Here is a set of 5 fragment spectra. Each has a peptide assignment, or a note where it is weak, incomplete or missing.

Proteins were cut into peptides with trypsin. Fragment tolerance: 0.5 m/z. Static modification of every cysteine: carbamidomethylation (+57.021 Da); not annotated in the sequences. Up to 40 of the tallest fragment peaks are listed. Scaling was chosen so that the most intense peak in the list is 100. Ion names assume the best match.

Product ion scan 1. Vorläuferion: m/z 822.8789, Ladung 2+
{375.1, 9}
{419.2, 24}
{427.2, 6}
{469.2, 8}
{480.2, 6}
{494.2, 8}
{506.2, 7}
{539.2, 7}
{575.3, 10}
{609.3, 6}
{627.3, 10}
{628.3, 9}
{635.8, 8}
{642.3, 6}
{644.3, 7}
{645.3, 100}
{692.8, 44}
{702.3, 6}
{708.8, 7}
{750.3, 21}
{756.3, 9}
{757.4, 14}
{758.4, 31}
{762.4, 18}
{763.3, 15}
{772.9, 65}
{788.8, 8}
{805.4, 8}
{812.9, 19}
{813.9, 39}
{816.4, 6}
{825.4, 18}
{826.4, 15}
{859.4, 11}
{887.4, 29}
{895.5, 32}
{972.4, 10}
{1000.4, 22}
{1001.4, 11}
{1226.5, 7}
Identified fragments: 419.2 is y3, 645.3 is y5, 758.4 is y6, 895.5 is y7, 635.8 is y9^2+, 692.8 is y10^2+, 757.4 is y11^2+, 375.1 is b3, 750.3 is b5, 887.4 is b6, 1000.4 is b7, 1226.5 is b9, 627.3 is y5-H2O, 494.2 is a4, 859.4 is a6, 972.4 is a7, 813.9 is precursor-H2O^2+, 1001.4 is b7 13C
Peptide call: MENFK[Succinyl]HLPEPFR
Confidence: 90%

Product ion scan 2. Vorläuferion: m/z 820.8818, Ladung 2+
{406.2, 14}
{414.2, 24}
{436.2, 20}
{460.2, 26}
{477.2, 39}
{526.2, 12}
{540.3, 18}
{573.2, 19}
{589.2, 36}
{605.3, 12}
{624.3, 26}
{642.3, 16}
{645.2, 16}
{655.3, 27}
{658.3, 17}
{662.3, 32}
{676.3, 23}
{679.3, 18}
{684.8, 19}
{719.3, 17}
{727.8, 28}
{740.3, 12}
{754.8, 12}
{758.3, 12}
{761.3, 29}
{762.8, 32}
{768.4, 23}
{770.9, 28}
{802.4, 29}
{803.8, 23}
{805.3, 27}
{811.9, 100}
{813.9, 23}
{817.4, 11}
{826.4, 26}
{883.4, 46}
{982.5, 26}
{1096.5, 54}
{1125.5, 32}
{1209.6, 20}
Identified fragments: 540.3 is y3, 655.3 is y4, 768.4 is y5, 883.4 is y6, 982.5 is y7, 1096.5 is y8, 1209.6 is y9, 605.3 is y9^2+, 727.8 is y12^2+, 758.3 is b8, 414.2 is b5-H2O, 642.3 is b7-NH3, 740.3 is b8-H2O, 811.9 is precursor-H2O^2+
Peptide call: DASGTINVDIDHK[Succinyl]R
Confidence: 90%

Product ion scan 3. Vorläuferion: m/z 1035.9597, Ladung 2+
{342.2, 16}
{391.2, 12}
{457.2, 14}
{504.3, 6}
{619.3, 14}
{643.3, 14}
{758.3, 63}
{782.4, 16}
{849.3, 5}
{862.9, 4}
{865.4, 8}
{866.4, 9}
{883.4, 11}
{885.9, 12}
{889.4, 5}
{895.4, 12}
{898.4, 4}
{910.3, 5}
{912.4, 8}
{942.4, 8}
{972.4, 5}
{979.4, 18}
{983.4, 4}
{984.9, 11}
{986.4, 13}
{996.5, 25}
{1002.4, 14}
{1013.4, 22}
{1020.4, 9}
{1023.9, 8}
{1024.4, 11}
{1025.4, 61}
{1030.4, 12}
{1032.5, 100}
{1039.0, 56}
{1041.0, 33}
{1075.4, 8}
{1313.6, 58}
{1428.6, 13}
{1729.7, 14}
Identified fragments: 391.2 is y3, 504.3 is y4, 619.3 is y5, 782.4 is y6, 895.4 is y7, 996.5 is y8, 1313.6 is y11, 1428.6 is y12, 1729.7 is y15, 865.4 is y15^2+, 342.2 is b2, 457.2 is b3, 643.3 is b5, 758.3 is b6, 912.4 is b8, 1075.4 is b9, 979.4 is y8-NH3 or y16^2+
Peptide call: LK[Succinyl]DGEDPGYTLYDLSER
Confidence: 90%

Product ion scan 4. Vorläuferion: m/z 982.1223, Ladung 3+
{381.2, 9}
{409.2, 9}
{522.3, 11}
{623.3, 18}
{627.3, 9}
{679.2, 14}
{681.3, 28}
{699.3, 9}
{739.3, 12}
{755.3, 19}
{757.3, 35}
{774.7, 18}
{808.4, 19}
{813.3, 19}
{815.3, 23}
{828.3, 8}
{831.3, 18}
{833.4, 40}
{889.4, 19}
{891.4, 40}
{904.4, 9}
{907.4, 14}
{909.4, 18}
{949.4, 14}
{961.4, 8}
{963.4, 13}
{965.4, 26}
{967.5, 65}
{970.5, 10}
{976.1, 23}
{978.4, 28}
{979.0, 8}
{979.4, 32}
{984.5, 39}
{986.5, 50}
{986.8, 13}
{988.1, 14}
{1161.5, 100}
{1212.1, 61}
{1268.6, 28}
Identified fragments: 1161.5 is y21^2+, 1268.6 is y23^2+, 409.2 is b4, 522.3 is b5, 623.3 is b6, 963.4 is b10, 904.4 is y9-H2O, 381.2 is a4, 808.4 is b22^3+ or y22^3+, 1212.1 is y22^2+ or b22^2+, 976.1 is precursor-H2O^3+
Peptide call: GFGFITPADGSK[Succinyl]DVFVHFSAIQGN[Deamidated]GFK
Confidence: 35%
Alternative assignments: another sequence or form - 65%

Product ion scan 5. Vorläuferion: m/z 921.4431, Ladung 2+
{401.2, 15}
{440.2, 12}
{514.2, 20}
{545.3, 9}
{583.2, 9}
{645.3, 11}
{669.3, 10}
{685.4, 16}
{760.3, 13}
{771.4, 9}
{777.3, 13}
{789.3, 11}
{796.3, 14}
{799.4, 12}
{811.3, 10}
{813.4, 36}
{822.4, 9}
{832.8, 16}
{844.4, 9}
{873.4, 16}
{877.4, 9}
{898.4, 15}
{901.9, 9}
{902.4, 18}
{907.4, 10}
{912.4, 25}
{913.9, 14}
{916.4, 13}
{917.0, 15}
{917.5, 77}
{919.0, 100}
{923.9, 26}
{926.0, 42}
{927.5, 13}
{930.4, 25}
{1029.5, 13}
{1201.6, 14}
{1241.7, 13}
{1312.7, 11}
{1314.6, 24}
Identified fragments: 685.4 is y6, 813.4 is y8, 1241.7 is y11, 1312.7 is y12, 916.4 is b8, 1029.5 is b9, 514.2 is y4-NH3, 583.2 is b6-H2O, 898.4 is b8-H2O, 912.4 is precursor-H2O^2+
Peptide call: EAEEAASK[Succinyl]IGAGPWVVK
Confidence: 40%
Alternative assignments: another sequence or form - 60%